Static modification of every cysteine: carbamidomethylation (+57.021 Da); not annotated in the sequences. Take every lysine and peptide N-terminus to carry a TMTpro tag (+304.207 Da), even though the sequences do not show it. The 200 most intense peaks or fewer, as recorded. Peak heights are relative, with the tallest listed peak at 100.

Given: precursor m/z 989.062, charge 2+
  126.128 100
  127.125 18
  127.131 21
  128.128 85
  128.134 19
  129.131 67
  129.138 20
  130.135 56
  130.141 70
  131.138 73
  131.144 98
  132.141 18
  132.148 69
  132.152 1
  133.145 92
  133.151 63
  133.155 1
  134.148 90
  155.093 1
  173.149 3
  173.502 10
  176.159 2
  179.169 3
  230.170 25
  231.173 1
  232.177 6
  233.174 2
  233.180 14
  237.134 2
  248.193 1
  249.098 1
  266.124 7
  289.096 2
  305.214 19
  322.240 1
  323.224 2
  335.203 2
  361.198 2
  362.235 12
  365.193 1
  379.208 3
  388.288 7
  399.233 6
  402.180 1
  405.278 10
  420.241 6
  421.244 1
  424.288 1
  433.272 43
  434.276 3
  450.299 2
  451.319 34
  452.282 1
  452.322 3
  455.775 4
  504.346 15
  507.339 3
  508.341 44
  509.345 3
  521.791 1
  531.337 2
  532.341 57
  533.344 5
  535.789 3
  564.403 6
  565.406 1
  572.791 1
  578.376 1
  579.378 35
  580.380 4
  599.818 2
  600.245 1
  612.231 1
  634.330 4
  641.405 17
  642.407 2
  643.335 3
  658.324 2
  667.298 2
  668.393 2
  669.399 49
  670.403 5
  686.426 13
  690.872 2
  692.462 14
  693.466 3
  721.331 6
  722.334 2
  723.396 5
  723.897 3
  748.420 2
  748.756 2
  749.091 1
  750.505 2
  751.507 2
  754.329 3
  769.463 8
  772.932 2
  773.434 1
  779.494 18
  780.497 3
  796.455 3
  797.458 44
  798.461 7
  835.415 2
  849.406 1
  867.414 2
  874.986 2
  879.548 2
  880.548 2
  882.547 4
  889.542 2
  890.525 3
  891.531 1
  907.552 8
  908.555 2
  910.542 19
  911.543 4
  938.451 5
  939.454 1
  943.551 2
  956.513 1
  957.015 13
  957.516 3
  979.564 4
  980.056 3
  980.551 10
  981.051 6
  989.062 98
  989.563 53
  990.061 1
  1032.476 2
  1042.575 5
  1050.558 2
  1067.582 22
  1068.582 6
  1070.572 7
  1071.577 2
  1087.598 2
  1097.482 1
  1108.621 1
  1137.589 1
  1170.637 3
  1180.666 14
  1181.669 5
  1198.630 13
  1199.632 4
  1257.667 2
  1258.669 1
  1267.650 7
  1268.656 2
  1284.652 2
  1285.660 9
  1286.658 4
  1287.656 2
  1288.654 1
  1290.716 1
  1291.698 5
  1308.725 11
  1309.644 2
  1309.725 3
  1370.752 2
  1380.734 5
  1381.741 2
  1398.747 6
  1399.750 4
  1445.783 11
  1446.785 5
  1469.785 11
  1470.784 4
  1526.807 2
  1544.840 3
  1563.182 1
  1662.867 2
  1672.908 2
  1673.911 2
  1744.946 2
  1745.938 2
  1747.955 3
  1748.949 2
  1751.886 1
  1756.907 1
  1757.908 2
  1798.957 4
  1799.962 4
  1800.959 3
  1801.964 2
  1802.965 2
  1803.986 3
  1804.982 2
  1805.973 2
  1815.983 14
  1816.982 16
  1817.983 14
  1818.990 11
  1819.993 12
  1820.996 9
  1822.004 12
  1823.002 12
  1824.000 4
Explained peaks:
mz,ion
451.319,y1
508.341,y2
579.378,y3
692.462,y4
779.494,y5
907.552,y6
1067.582,y7
1180.666,y8
1308.725,y9
1445.783,y10
723.396,y10^2
1544.840,y11
772.932,y11^2
362.235,b1
433.272,b2
532.341,b3
669.399,b4
797.458,b5
910.542,b6
455.775,b6^2
1070.572,b7
535.789,b7^2
1198.630,b8
599.818,b8^2
1285.660,b9
643.335,b9^2
1398.747,b10
1469.785,b11
1526.807,b12
889.542,y6-H2O
890.525,y6-NH3
1050.558,y7-NH3
1290.716,y9-H2O
1291.698,y9-NH3
1267.650,b9-H2O
634.330,b9-H2O^2
1380.734,b10-H2O
690.872,b10-H2O^2
405.278,a2
504.346,a3
641.405,a4
769.463,a5
882.547,a6
1042.575,a7
1170.637,a8
1257.667,a9
1370.752,a10
980.551,parent-NH3^2
989.062,parent^2
237.134,int VH
266.124,int HQ
289.096,int CQ
365.193,int VHQ
379.208,int HQL
402.180,int QLC
305.214,whole tag
126.128,reporter
127.125,reporter
127.131,reporter
128.128,reporter
128.134,reporter
129.131,reporter
129.138,reporter
130.135,reporter
130.141,reporter
131.138,reporter
131.144,reporter
132.141,reporter
132.148,reporter
132.152,reporter
133.145,reporter
133.151,reporter
133.155,reporter
134.148,reporter
434.276,b2 iso1
452.322,y1 iso1
509.345,y2 iso1
533.344,b3 iso1
580.380,y3 iso1
642.407,a4 iso1
670.403,b4 iso1
693.466,y4 iso1
723.897,y10^2 iso1
773.434,y11^2 iso1
780.497,y5 iso1
798.461,b5 iso1
891.531,y6-NH3 iso1
908.555,y6 iso1
911.543,b6 iso1
981.051,parent-NH3^2 iso1
989.563,parent^2 iso1
990.061,parent^2 iso2
1068.582,y7 iso1
1071.577,b7 iso1
1181.669,y8 iso1
1199.632,b8 iso1
1258.669,a9 iso1
1268.656,b9-H2O iso1
1286.658,b9 iso1
1287.656,b9 iso2
1288.654,b9 iso3
1309.725,y9 iso1
1381.741,b10-H2O iso1
1399.750,b10 iso1
1446.785,y10 iso1
1470.784,b11 iso1
Possible peptides:
* GAVHQLCQSLAGK (99%)
Mods: only the fixed ones
Theoretical neutral mass: 1976.1123 Da
Cleavages seen: 12 of 12
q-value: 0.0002
Protein: Dihydropteridine reductase (Qdpr, P11348)
Position in protein: 152-164
Order not shown by the fragments: none

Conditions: In terms of species, the sample is from Rattus norvegicus. Conditions of this sample: material: whole brain. Enzyme: trypsin. Fragmentation by HCD; spectra measured on Orbitrap Fusion.